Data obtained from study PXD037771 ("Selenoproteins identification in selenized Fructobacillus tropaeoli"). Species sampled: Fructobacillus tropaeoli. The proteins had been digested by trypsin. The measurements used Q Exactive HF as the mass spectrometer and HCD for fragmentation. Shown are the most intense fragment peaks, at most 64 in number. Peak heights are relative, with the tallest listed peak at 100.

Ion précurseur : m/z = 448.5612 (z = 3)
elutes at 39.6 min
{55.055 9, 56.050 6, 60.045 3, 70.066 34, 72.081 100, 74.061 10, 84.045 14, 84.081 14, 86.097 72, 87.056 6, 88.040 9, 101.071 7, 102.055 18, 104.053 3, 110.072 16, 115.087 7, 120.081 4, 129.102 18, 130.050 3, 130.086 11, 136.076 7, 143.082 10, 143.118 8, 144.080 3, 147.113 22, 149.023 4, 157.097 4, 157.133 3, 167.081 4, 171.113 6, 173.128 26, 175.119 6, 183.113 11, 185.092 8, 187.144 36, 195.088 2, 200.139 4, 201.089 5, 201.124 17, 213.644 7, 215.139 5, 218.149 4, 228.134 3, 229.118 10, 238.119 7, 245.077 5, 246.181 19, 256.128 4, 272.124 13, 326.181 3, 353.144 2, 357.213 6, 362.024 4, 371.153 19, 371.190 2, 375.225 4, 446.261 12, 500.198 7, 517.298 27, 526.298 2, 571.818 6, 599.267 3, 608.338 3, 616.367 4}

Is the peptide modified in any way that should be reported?
No, none to report.

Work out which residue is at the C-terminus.
Lysine, i.e. K.

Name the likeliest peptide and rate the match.
IDPSADEVAAEVK [near certain]

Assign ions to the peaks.
60.045 [imm S], 70.066 [imm P], 72.081 [imm V], 74.061 [y1^2+], 84.045 [imm E-H2O], 84.081 [imm K-NH3], 86.097 [imm L/I], 88.040 [imm D], 102.055 [imm E], 115.087 [internal AA-CO], 129.102 [y1-H2O], 130.086 [y1-NH3], 143.082 [internal AA], 143.118 [internal VA-CO], 147.113 [y1], 157.097 [internal PS-CO], 167.081 [internal PS-H2O], 171.113 [internal VA], 185.092 [internal PS], 201.089 [internal AE], 201.124 [a2], 229.118 [b2], 238.119 [internal PSA-H2O], 245.077 [internal DE], 246.181 [y2], 256.128 [internal PSA], 272.124 [internal AAE], 357.213 [y3-H2O], 371.190 [internal EVAA], 375.225 [y3], 446.261 [y4], 500.198 [internal PSADE], 517.298 [y5], 599.267 [b6], 616.367 [y6]

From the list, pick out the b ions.
b2 and b6.